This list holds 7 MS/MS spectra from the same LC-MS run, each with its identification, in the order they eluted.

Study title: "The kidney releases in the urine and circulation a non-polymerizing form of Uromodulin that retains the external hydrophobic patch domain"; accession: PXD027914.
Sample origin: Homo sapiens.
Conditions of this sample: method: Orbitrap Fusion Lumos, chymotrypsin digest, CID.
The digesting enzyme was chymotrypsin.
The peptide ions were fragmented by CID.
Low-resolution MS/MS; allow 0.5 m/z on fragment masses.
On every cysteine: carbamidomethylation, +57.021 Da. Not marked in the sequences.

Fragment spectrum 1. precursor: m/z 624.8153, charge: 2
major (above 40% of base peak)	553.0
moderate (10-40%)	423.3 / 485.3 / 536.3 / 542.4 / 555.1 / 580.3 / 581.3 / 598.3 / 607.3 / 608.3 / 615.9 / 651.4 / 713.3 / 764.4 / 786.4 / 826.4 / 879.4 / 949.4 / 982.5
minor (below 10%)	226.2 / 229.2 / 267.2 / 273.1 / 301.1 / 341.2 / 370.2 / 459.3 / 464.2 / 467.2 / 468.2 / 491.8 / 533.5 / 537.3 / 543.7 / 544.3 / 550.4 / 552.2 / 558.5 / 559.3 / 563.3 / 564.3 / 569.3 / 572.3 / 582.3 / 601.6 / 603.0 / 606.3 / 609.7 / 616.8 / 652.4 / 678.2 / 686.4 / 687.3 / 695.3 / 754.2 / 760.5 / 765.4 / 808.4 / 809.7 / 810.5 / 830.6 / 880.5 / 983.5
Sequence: SGPQDLDLRTF
Probability: 99%
Chemical formula: C54H85N15O19
Fragment annotation: 267.2 [y2]; 423.3 [y3]; 536.3 [y4]; 651.4 [y5]; 764.4 [y6]; 879.4 [y7]; 553.0 [y9++]; 370.2 [b4]; 485.3 [b5]; 598.3 [b6]; 713.3 [b7]; 826.4 [b8]; 982.5 [b9]; 491.8 [b9++]; 542.4 [b10++]; 467.2 [b5-H2O]; 580.3 [b6-H2O]; 695.3 [b7-H2O]; 808.4 [b8-H2O]; 581.3 [b6-NH3 or y10++]; 615.9 [precursor-H2O++]; 537.3 [y4 isotope]; 652.4 [y5 isotope]; 765.4 [y6 isotope]; 880.5 [y7 isotope]; 983.5 [b9 isotope]

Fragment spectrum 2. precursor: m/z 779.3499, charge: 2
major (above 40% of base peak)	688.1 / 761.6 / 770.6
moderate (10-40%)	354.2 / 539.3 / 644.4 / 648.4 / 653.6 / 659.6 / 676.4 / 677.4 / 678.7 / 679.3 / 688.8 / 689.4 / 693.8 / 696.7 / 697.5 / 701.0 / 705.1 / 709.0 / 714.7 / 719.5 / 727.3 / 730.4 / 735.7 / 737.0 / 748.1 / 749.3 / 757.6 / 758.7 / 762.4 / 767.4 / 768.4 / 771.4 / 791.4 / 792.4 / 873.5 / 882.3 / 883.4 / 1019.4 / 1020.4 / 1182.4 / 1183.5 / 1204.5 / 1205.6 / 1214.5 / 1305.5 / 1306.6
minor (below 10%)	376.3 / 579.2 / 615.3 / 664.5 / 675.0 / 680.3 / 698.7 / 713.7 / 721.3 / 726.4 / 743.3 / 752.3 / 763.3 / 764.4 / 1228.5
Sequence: IVYGDQDPMGQTSF
Probability: 90%
Chemical formula: C68H100N16O24S
Fragment annotation: 354.2 [y3]; 539.3 [y5]; 767.4 [y7]; 882.3 [y8]; 1182.4 [y11]; 376.3 [b3]; 676.4 [b6]; 791.4 [b7]; 1019.4 [b9]; 1204.5 [b11]; 1305.5 [b12]; 648.4 [a6]; 770.6 [precursor-H2O++]; 677.4 [b6 isotope]; 768.4 [y7 isotope]; 792.4 [b7 isotope]; 1306.6 [b12 isotope]

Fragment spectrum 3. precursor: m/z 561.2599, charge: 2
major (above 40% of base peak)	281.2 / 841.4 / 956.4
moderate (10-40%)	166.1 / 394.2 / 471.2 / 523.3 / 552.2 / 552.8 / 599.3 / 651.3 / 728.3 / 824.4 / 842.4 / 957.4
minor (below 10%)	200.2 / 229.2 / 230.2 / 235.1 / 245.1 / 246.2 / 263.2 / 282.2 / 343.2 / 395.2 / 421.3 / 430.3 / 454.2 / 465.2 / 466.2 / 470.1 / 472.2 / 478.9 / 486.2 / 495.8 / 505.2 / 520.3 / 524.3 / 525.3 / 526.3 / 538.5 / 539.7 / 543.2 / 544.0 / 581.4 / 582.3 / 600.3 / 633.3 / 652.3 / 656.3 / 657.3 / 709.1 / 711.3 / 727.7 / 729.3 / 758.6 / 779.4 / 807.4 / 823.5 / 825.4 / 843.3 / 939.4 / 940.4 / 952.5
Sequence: DNLQQEIDF
Probability: 99%
Chemical formula: C48H72N12O19
Fragment annotation: 166.1 [y1]; 281.2 [y2]; 394.2 [y3]; 523.3 [y4]; 651.3 [y5]; 779.4 [y6]; 230.2 [b2]; 343.2 [b3]; 471.2 [b4]; 599.3 [b5]; 728.3 [b6]; 841.4 [b7]; 956.4 [b8]; 263.2 [y2-H2O]; 505.2 [y4-H2O]; 633.3 [y5-H2O]; 454.2 [b4-NH3]; 582.3 [b5-NH3]; 711.3 [b6-NH3]; 823.5 [b7-H2O]; 824.4 [b7-NH3]; 939.4 [b8-NH3]; 552.2 [precursor-H2O++]; 395.2 [y3 isotope]; 472.2 [b4 isotope]; 524.3 [y4 isotope]; 600.3 [b5 isotope]; 652.3 [y5 isotope]; 729.3 [b6 isotope]; 825.4 [b7-NH3 isotope]; 842.4 [b7 isotope]; 940.4 [b8-NH3 isotope]; 957.4 [b8 isotope]

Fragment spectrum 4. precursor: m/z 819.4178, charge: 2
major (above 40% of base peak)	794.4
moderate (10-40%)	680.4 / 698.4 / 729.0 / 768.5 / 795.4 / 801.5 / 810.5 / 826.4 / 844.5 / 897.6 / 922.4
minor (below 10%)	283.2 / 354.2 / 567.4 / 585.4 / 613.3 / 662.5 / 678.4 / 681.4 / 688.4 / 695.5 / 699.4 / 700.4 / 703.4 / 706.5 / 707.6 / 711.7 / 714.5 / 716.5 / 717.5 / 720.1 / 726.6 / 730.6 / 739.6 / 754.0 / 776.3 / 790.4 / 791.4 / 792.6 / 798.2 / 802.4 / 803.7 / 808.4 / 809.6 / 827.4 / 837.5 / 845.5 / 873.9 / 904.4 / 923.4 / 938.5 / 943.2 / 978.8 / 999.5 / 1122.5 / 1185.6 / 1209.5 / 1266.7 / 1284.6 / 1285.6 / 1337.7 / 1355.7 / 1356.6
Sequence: TLTISSLQPEDVATY
Probability: 99%
Chemical formula: C72H116N16O27
Fragment annotation: 283.2 [y2]; 354.2 [y3]; 794.4 [y7]; 922.4 [y8]; 1122.5 [y10]; 1209.5 [y11]; 716.5 [b7]; 844.5 [b8]; 1185.6 [b11]; 1284.6 [b12]; 1355.7 [b13]; 776.3 [y7-H2O]; 904.4 [y8-H2O]; 585.4 [b6-H2O]; 698.4 [b7-H2O]; 826.4 [b8-H2O]; 1266.7 [b12-H2O]; 1337.7 [b13-H2O]; 688.4 [a7]; 810.5 [precursor-H2O++]; 699.4 [b7-H2O isotope]; 717.5 [b7 isotope]; 795.4 [y7 isotope]; 845.5 [b8 isotope]; 923.4 [y8 isotope]; 1285.6 [b12 isotope]; 1356.6 [b13 isotope]

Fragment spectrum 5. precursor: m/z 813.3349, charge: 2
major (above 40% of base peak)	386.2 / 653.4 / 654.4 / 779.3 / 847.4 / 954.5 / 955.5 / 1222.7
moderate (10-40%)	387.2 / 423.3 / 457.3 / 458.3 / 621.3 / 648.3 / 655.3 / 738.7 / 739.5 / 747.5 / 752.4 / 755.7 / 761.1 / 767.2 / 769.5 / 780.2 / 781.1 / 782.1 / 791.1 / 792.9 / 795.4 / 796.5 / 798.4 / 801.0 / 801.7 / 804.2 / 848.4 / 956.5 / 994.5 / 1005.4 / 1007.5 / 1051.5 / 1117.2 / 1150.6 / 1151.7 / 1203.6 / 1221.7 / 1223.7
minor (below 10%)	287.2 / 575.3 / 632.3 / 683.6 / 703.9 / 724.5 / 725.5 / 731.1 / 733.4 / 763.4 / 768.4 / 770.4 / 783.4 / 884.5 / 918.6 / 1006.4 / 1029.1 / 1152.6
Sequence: VCDAEGFPEPTMSW
Probability: 90%
Chemical formula: C71H100N16O24S2
Fragment annotation: 423.3 [y3]; 621.3 [y5]; 847.4 [y7]; 994.5 [y8]; 1051.5 [y9]; 575.3 [b5]; 632.3 [b6]; 779.3 [b7]; 1005.4 [b9]; 1203.6 [b11]; 733.4 [y6-NH3]; 804.2 [precursor-H2O++]; 780.2 [b7 isotope]; 848.4 [y7 isotope]; 1006.4 [b9 isotope]

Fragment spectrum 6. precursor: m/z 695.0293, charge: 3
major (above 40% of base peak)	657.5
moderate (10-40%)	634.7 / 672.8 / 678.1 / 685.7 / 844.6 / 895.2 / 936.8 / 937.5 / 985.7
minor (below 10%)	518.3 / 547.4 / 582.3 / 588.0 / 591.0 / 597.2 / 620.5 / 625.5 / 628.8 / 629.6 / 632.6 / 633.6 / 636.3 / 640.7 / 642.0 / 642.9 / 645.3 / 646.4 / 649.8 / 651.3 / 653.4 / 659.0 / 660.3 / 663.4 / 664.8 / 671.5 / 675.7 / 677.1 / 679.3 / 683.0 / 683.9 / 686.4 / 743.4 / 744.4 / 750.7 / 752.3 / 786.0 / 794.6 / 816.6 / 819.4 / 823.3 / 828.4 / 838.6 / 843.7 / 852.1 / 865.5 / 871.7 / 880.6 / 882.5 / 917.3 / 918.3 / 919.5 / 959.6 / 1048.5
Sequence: IPGINEAVAAVTEEEHKLY
Probability: 90%
Chemical formula: C93H147N23O31
Fragment annotation: 1048.5 [y8]; 852.1 [y15++]; 985.7 [y18++]; 657.5 [y18+++]; 865.5 [b9]; 895.2 [b17++]; 634.7 [b18+++]; 936.8 [y17++ or b10]

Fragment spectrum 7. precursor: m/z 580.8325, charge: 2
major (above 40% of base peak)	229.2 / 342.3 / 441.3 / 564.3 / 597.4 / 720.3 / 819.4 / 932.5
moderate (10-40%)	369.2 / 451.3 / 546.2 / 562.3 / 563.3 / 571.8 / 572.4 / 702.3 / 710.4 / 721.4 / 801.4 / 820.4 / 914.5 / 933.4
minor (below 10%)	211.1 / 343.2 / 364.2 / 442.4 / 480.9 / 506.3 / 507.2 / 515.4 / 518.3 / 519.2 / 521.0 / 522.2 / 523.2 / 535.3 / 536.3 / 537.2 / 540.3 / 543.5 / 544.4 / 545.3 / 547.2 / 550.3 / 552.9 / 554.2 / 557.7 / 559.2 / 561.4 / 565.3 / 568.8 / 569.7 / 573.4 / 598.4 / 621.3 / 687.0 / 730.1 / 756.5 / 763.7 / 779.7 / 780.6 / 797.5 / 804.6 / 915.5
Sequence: SFESIGVVLPL
Probability: 99%
Chemical formula: C55H89N11O16
Fragment annotation: 229.2 [y2]; 342.3 [y3]; 441.3 [y4]; 540.3 [y5]; 597.4 [y6]; 710.4 [y7]; 797.5 [y8]; 364.2 [b3]; 451.3 [b4]; 564.3 [b5]; 621.3 [b6]; 720.3 [b7]; 819.4 [b8]; 932.5 [b9]; 211.1 [y2-H2O]; 546.2 [b5-H2O]; 702.3 [b7-H2O]; 801.4 [b8-H2O]; 914.5 [b9-H2O]; 571.8 [precursor-H2O++]; 442.4 [y4 isotope]; 547.2 [b5-H2O isotope]; 565.3 [b5 isotope]; 598.4 [y6 isotope]; 721.4 [b7 isotope]; 820.4 [b8 isotope]; 915.5 [b9-H2O isotope]; 933.4 [b9 isotope]